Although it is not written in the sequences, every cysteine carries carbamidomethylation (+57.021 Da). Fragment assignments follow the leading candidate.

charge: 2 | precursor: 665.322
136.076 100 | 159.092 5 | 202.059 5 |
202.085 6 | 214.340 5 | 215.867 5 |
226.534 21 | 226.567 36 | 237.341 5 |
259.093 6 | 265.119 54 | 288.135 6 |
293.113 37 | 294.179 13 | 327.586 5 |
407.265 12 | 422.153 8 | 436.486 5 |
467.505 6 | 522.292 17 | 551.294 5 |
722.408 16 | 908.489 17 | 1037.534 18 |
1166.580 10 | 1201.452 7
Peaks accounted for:
immonium Y	136.076
immonium W	159.092
internal EE	259.093
a2+	265.119
internal WT	288.135
b2+	293.113
y2+	294.179
y3+	407.265
b3+	422.153
y4+	522.292
y6+	722.408
y7+	908.489
y8+	1037.534
y9+	1166.580
Possible sequences:
  YEEWTVDLFK: confident
Modified residues: none | Formula: C64H88N12O19 | Calculated mass: 1328.6289 Da | Cleavages seen: 7 of 9 | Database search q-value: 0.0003 | Taxon: Fervidobacterium pennivorans | Neutral mass: 1328.629 Da | Order not fixed by the main ion series: T5-V6, F9-K10

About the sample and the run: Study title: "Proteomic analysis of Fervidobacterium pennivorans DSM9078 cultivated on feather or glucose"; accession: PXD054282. The biological source of the sample is Fervidobacterium pennivorans DSM 9078. The sample: strain: DSM 9078; genome: CP003260. Proteins were proteolysed with trypsin. The instrument in this experiment was Orbitrap Exploris 480.